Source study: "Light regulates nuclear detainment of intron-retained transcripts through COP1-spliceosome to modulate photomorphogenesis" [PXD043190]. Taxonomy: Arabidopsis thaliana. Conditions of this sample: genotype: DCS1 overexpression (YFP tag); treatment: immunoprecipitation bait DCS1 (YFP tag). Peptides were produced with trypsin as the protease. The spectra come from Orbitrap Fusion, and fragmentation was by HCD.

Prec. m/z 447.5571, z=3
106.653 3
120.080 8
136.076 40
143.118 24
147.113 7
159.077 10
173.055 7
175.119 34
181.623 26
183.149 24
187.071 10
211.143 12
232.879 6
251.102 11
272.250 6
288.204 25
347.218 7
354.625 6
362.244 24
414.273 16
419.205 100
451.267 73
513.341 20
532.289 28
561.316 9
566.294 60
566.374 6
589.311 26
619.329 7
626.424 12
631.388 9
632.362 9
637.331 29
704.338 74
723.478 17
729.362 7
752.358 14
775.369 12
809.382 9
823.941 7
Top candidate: RFDLGDADYLR
Estimated confidence: 0.99
Modifications: none | Intensity explained: 68% | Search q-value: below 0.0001 | Observed mass: 1339.649 Da | Residues the ladder does not order: R1-D3
Annotation: 419.205 [b3] | 704.338 [b6] | 451.267 [y3] | 566.294 [y4] | 136.076 [imm. Y] | 175.119 [y1] | 637.331 [y5] | 532.289 [b4] | 589.311 [b5] | 288.204 [y2] | 752.358 [y6] | 775.369 [b7] | 159.077 [internal-DA-28] | 187.071 [internal-DA] | 561.316 [a5] | 809.382 [y7] | 120.080 [imm. F] | 173.055 [internal-GD]